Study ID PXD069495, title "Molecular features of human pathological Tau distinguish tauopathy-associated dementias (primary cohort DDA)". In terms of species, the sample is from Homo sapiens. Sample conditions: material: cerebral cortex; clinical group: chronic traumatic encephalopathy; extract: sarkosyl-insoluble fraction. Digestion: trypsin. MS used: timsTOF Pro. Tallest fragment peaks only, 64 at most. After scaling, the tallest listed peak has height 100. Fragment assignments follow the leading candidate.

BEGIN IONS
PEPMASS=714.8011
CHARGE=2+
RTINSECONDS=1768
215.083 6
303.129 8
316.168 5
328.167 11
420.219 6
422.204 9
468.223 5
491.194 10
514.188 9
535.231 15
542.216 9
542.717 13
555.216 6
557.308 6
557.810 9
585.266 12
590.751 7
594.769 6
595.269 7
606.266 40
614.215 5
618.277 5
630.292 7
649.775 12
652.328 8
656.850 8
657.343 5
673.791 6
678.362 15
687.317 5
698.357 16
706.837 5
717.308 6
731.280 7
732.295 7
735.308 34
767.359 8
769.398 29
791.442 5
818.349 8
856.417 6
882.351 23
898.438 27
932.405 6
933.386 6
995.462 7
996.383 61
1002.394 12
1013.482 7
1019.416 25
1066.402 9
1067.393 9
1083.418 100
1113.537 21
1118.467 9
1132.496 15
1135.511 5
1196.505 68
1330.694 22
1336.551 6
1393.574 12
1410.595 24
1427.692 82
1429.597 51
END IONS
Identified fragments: y4 (535.231), y5 +A (606.266), y6 +E (735.308), y7 +M[+15.9949] (882.351), y8 +N (996.383), y9 +S (1083.418), y9^2+ (542.216), y10 +I (1196.505), y6-H2O (717.308), y7-CH4SO (818.349), y9-CH4SO (1019.416), y9-NH3 (1066.402), b2-H2O (215.083), b3-H2O (328.167), b6-CH4SO (630.292)
Best candidate: MTISNM[+15.9949]EADMNR - high, 99%
Mods: oxidation on M6
Chemical formula: C54H93N17O22S3
Theoretical neutral mass: 1427.5843 Da
Precursor mass error: +2.3 ppm
Cleavages seen: 7 of 11
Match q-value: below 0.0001
Taxon: Homo sapiens
Order not shown by the fragments: M1-T2, D9-R12